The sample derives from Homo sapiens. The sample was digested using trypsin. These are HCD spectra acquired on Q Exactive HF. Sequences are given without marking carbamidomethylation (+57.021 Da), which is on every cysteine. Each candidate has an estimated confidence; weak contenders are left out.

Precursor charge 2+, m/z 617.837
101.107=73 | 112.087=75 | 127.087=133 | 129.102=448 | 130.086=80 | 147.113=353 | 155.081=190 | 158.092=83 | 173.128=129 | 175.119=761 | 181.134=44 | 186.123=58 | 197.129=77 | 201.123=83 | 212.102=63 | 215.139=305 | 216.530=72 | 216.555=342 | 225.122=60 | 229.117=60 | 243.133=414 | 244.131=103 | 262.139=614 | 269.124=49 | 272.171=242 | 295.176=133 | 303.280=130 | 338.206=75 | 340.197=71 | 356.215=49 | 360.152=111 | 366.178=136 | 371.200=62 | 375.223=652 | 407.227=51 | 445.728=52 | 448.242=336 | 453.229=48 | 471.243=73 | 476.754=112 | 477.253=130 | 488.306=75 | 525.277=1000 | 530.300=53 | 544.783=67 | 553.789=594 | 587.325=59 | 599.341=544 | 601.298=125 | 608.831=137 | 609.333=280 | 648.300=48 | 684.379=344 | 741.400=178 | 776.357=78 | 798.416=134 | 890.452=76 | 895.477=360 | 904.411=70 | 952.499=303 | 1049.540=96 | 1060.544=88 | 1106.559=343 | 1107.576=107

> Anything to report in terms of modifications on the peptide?
Negative.

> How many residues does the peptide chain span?
Number of residues: 15.

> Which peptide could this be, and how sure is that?
- KGPGPGGPGGAGVAR: 99%

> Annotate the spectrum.
101.11 → a1
112.09 → imm(R-NH3)
127.09 → int GP-CO
155.08 → int GP
158.09 → y1-NH3
175.12 → y1
186.12 → b2
212.10 → int GPG
269.12 → int GPGG
340.20 → b4
366.18 → int PGPGG
371.20 → y9²⁺
445.73 → b12²⁺
448.24 → y11²⁺
476.75 → y12²⁺
477.25 → b6-NH3
525.28 → y13²⁺
530.30 → y6
553.79 → y14²⁺
587.33 → y7
608.83 → parent-H2O²⁺
609.33 → parent-NH3²⁺
684.38 → y8
741.40 → y9
798.42 → y10
890.45 → b12
895.48 → y11
952.50 → y12
1049.54 → y13
1060.54 → b14
1106.56 → y14

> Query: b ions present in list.
b2, b4, b12 and b14.

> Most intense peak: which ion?
The ion y13²⁺ gives the peak at m/z 525.277; it corresponds to the last 13 residues (PGPGGPGGAGVAR), charge 2+.